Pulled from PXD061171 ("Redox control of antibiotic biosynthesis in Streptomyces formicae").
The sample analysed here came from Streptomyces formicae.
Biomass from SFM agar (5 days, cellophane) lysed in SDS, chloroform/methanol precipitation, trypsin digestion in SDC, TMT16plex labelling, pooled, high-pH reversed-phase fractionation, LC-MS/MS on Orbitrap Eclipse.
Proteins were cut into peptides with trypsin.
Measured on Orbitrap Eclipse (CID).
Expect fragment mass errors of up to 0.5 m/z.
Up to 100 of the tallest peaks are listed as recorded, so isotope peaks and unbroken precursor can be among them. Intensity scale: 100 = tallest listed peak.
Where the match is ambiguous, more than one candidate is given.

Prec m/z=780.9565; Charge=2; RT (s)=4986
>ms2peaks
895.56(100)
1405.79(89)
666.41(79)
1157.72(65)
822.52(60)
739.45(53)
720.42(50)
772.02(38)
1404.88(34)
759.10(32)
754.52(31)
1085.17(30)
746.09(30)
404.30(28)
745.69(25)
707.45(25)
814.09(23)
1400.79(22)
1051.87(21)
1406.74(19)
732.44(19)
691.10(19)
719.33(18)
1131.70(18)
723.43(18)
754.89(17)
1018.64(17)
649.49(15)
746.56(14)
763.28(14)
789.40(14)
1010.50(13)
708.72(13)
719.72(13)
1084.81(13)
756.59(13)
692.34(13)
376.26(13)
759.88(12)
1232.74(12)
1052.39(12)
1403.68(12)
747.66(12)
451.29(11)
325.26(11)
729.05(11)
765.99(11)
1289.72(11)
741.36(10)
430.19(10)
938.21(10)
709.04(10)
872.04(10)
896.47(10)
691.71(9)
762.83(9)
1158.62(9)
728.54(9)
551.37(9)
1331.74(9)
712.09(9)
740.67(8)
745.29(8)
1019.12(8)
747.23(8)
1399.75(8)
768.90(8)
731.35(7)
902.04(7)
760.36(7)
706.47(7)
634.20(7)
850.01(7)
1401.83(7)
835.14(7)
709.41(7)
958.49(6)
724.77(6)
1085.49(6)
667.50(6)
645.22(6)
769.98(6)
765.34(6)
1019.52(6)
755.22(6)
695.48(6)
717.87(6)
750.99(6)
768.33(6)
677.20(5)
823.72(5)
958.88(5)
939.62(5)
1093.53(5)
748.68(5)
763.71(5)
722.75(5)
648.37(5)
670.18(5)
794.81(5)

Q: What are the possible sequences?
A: (+304.21)-VFDGVPVITPGR
ID confidence: 99%
Could also be: nothing close

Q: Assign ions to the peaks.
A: a1 376.26 | b1 404.30 | y4 430.19 | b2 551.37 | b3-H2O 648.37 | b3 666.41 | b3+i 667.50 | a4 695.48 | b4 723.43 | y7 739.45 | prec-H2O(2+) 772.02 | b5 822.52 | y9 895.56 | y9+i 896.47 | y10 1010.50 | b7 1018.64 | b8 1131.70 | y11 1157.72 | y11+i 1158.62 | b9 1232.74

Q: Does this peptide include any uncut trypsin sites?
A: No missed sites.

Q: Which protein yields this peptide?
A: Forsythia cell detaching factor protein (KY5_6874c, A0A291QJY9), residues 397 to 408.

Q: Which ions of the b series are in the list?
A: b1, b2, b3, b4, b5, b7, b8 and b9.

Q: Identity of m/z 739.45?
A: Assignment for m/z 739.45: y7, i.e. the last 7 residues (PVITPGR), charge 1+.